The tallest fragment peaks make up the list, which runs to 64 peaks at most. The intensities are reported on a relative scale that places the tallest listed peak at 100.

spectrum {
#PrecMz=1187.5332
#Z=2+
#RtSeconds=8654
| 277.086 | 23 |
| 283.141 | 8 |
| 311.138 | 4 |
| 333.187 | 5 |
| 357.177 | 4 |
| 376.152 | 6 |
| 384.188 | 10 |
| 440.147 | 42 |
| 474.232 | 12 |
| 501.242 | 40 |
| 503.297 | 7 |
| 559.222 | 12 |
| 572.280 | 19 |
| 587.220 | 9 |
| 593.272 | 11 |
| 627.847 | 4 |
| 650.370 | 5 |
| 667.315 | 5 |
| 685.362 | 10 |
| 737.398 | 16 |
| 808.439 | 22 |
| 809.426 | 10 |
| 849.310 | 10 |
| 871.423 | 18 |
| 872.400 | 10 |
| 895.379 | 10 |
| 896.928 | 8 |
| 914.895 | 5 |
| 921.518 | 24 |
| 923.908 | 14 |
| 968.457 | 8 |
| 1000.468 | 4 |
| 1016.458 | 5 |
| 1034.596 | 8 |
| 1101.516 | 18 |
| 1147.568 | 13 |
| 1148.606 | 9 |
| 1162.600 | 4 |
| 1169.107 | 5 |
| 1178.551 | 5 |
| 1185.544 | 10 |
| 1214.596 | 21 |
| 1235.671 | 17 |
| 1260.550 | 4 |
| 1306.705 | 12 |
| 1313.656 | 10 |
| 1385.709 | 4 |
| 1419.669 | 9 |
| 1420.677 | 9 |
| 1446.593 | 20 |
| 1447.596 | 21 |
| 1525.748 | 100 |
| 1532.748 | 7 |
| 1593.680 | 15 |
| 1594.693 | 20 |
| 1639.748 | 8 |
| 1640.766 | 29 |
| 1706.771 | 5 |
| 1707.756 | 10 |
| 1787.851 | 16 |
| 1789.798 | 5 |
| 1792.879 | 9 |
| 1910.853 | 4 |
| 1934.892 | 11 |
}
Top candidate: M[Oxidation]EYFFDPDVLTEGELAPNDR (99%)
Precursor mass error: +2.0 ppm
Intensity explained: 49%
Cleavages seen: 13 of 19
Organism: Homo sapiens
Residues whose order the peaks leave open: M1-E2, P7-D8, G13-E14, P17-R20
Peak identities:
| m/z | ion |
|---|---|
| 277.086 | b2 |
| 283.141 | internal APN |
| 311.138 | internal YF |
| 376.152 | b3-CH4SO |
| 440.147 | b3 |
| 501.242 | y4 |
| 559.222 | a4 |
| 572.280 | y5 |
| 587.220 | b4 |
| 685.362 | y6 |
| 849.310 | b6 |
| 871.423 | y8 |
| 1000.468 | y9 |
| 1101.516 | y10 |
| 1214.596 | y11 |
| 1313.656 | y12 |
| 1525.748 | y14 |
| 1640.766 | y15 |
| 1787.851 | y16 |
| 1934.892 | y17 |

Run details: The sample originates from Homo sapiens. Recorded for this sample: run type: fraction series; material: cell lysate tryptic digest; method: 2D SCX-RP UHPLC-MS/MS, long gradients; fraction: SCX 10 mM salt step. Digestion was done with trypsin. Spectra were acquired by HCD fragmentation.